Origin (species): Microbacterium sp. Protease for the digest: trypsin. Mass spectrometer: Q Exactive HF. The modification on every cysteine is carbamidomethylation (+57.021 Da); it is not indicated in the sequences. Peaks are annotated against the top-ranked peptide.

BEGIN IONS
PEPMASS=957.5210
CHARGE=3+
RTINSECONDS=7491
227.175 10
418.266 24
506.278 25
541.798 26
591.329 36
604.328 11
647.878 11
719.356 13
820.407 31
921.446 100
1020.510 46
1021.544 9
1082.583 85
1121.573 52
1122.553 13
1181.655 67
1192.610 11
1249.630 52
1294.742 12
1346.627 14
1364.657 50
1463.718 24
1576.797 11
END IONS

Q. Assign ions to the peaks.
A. internal LL (227.175), y4+ (418.266), b10++ (506.278), b11++ (541.798), b12++ (591.329), y6+ (604.328), b13++ (647.878), y7+ (719.356), y8+ (820.407), y9+ (921.446), y10+ (1020.510), b11+ (1082.583), y11+ (1121.573), b12+ (1181.655), y12+ (1192.610), y13+ (1249.630), b13+ (1294.742), y14-H2O+ (1346.627), y14+ (1364.657), y15+ (1463.718), y16+ (1576.797)

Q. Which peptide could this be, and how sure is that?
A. AAQGEKIELAAVLLVDGATVTTDADSLAK
Est. probability: 99%
Runners-up: none close

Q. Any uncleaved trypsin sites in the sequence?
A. Uncut after K6; total 1.

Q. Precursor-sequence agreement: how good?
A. The calculated m/z comes out at 957.5168, for an error of +4.4 ppm.

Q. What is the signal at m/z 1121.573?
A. m/z 1121.573 is due to y11+, that is, the last 11 residues (TVTTDADSLAK), charge 1+.